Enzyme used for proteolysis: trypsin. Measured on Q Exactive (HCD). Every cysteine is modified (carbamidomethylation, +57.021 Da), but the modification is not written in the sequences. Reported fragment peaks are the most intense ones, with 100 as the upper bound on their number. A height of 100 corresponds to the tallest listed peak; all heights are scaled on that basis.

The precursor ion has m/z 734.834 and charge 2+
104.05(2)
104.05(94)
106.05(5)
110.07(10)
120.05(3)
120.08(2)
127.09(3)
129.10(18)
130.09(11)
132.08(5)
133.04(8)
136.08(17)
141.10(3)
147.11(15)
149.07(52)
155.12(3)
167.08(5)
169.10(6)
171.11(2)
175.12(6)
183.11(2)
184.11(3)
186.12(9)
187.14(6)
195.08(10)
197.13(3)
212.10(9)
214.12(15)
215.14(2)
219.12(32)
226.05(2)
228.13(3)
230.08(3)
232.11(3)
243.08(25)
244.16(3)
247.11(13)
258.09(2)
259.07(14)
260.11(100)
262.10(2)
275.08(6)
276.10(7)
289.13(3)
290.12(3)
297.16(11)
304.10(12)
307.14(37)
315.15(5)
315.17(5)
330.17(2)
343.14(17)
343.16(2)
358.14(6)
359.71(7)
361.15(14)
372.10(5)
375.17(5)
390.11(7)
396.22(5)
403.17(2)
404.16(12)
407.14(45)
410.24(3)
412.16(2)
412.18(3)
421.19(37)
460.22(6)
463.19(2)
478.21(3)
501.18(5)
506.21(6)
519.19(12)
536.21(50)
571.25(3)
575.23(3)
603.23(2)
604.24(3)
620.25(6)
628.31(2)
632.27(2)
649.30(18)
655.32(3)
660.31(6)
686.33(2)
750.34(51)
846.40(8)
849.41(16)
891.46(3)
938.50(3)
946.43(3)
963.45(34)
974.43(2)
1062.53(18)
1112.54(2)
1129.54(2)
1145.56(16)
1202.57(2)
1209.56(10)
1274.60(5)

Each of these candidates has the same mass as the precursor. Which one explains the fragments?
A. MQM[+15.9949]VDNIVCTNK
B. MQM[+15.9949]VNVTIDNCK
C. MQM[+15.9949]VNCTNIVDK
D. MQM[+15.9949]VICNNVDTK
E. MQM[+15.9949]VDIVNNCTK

The answer is B. Totals of matched b and y ions: 7 for A, 14 for B, 9 for C, 7 for D and 7 for E.

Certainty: 0.98
Explained peaks: 147.11 is y1, 307.14 is y2, 421.19 is y3, 536.21 is y4, 649.30 is y5, 750.34 is y6, 849.41 is y7, 963.45 is y8, 1062.53 is y9, 1209.56 is y10, 260.11 is b2, 407.14 is b3, 506.21 is b4, 620.25 is b5, 129.10 is y1-18, 130.09 is y1-17, 289.13 is y2-18, 290.12 is y2-17, 404.16 is y3-17, 519.19 is y4-17, 632.27 is y5-17, 946.43 is y8-17, 1145.56 is y10-64, 660.31 is y11-18^2, 243.08 is b2-17, 343.14 is b3-64, 390.11 is b3-17, 603.23 is b5-17, 655.32 is b6-64, 232.11 is a2, 478.21 is a4, 186.12 is internal VN-28, 187.14 is internal TI-28, 197.13 is internal TI-18, 214.12 is internal VN, 215.14 is internal TI, 219.12 is internal M[+15.9949]V-28, 230.08 is internal DN, 247.11 is internal M[+15.9949]V, 275.08 is internal NC, 276.10 is internal QM[+15.9949], 297.16 is internal NVT-18, 315.17 is internal NVT, 330.17 is internal TID, 343.16 is internal IDN, 361.15 is internal M[+15.9949]VN, 375.17 is internal QM[+15.9949]V, 460.22 is internal M[+15.9949]VNV, 104.05 is immonium M, 133.04 is immonium C(cam)